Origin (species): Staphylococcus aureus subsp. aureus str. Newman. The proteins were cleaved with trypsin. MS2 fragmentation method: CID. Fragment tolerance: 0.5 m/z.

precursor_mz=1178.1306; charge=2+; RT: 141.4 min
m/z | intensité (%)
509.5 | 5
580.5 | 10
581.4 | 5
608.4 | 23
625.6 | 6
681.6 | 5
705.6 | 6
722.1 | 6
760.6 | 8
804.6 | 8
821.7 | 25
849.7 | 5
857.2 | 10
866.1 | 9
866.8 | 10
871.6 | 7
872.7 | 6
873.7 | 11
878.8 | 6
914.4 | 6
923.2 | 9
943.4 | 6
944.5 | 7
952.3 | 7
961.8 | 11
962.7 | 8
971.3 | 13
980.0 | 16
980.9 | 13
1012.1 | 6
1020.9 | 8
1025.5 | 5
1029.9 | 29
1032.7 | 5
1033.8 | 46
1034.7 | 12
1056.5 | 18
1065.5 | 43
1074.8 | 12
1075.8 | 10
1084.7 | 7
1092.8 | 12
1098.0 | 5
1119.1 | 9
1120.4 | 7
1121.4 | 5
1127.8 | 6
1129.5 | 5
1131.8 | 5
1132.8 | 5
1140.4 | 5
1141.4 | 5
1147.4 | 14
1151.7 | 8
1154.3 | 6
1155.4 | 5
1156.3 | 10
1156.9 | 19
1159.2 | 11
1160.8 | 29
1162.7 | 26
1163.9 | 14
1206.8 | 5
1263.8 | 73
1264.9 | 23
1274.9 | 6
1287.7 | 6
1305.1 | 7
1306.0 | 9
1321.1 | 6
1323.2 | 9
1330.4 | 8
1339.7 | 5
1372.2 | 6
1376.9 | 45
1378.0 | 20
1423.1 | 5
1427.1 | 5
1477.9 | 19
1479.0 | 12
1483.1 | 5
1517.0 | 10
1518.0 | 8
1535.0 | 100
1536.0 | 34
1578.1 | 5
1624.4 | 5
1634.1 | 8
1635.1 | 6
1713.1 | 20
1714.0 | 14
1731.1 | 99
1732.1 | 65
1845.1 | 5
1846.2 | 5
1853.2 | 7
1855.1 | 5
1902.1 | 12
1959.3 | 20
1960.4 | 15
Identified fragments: 760.6 y6; 873.7 y7; 1033.8 y8; 1162.7 y9; 1263.8 y10; 1376.9 y11; 1477.9 y12; 1535.0 y13; 1634.1 y14; 1731.1 y15; 866.1 y15++; 1845.1 y16; 923.2 y16++; 1902.1 y17; 1959.3 y18; 1029.9 y19++; 1065.5 y20++; 625.6 b7; 821.7 b9; 878.8 b10; 1092.8 b12; 1483.1 b15; 1713.1 y15-H2O; 857.2 y15-H2O++; 971.3 y18-H2O++; 608.4 b7-NH3; 705.6 b8-NH3; 804.6 b9-NH3; 961.8 b11-H2O; 1074.8 b12-H2O; 1578.1 b16-H2O; 1034.7 y8 isotope; 1163.9 y9 isotope; 1264.9 y10 isotope; 1378.0 y11 isotope; 1479.0 y12 isotope; 1536.0 y13 isotope; 1635.1 y14 isotope; 1732.1 y15 isotope; 1846.2 y16 isotope; 1960.4 y18 isotope
Best match: ILAVGGNPVGTLTEC[Carbamidomethyl]LE[Carbamidomethyl]QSIVK
Chance of being right: 0.50
Competing matches: ILAVGGNPVGTLTEC[Carbamidomethyl]LEQSIVK[Carbamidomethyl] (0.20); anything else (0.30)
The doubt is over which residue is modified.
Measured neutral mass: 2354.247 Da